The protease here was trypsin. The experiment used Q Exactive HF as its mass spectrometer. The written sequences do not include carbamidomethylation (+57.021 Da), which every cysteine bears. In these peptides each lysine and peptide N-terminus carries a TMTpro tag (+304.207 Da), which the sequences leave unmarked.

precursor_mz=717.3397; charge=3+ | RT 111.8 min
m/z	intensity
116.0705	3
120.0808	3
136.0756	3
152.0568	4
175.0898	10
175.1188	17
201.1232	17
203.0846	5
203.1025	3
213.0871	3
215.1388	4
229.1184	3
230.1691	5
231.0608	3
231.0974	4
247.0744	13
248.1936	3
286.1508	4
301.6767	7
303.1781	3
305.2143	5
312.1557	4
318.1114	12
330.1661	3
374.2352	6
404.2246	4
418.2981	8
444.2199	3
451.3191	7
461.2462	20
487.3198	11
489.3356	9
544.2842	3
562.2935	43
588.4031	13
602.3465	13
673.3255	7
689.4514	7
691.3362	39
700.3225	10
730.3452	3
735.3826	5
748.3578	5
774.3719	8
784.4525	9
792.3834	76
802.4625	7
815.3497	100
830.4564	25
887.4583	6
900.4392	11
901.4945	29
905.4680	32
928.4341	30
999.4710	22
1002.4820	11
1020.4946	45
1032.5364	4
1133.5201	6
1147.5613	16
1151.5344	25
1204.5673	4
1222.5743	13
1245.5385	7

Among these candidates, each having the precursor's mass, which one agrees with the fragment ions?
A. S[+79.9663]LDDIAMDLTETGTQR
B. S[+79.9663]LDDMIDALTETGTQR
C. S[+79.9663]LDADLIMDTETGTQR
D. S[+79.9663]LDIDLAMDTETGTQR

A
Count of matched b and y ions: 16 for A, 11 for B, 10 for C and 10 for D.

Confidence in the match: 99%
Labelled peaks: b4 at 815.3497, y7 at 792.3834, y9 at 1020.4946, y5 at 562.2935, y6 at 691.3362, y8 at 905.4680, b5 at 928.4341, b6-H3PO4 at 901.4945, y10 at 1151.5344, b5-H3PO4 at 830.4564, b6 at 999.4710, y4 at 461.2462, internal-LD-CO at 201.1232, y1 at 175.1188, b8-H3PO4 at 1147.5613, b3-H3PO4 at 602.3465, y11 at 1222.5743, internal-MD at 247.0744, internal-AMD at 318.1114, b2-H3PO4 at 487.3198, a5 at 900.4392, y9-H2O at 1002.4820, internal-AM-CO at 175.0898, b3 at 700.3225, y7-H2O at 774.3719, b8 at 1245.5385, y6-H2O at 673.3255, y8-H2O at 887.4583, y10-H2O at 1133.5201, intact tag at 305.2143, internal-AM at 203.0846, b7-H3PO4 at 1032.5364, internal-TE at 231.0974, y2-NH3 at 286.1508, y11-H2O at 1204.5673, internal-DLT-H2O at 312.1557, y3 at 404.2246, internal-LT at 215.1388, internal-LD at 229.1184, internal-TE-CO at 203.1025, internal-TE-H2O at 213.0871, internal-DLT at 330.1661, internal-DD at 231.0608, a1 at 444.2199, y2 at 303.1781, y5-H2O at 544.2842